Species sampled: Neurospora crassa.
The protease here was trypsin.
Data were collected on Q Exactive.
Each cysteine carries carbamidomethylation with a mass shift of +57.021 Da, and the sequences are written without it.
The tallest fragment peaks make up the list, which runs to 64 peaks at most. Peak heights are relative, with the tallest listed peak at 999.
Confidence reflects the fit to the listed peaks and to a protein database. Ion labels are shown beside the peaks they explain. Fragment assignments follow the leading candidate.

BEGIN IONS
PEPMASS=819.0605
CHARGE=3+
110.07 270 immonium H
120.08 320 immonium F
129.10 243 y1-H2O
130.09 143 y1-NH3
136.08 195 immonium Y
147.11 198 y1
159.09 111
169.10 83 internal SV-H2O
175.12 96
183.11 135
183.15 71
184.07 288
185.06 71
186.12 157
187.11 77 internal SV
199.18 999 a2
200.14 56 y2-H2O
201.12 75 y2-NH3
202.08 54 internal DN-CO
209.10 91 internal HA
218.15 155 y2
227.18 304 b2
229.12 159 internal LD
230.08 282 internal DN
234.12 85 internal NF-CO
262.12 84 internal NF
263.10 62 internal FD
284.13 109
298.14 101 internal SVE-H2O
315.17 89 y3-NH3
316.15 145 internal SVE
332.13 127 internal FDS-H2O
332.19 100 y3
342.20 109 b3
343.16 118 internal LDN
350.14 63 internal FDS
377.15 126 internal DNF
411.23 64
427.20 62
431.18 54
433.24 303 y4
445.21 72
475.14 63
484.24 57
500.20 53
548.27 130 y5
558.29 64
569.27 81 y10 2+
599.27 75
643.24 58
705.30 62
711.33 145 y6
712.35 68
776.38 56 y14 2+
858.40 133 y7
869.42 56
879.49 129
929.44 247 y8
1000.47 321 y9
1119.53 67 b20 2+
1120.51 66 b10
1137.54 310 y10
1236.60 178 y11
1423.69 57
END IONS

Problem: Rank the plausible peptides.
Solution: ILDNFDSVESVVHAAFYDTNAK
Confidence in the match: confident, 99%
Alternatives: n/a

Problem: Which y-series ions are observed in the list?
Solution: y1, y2, y3, y4, y5, y6, y7, y8, y9, y10, y11 and y14.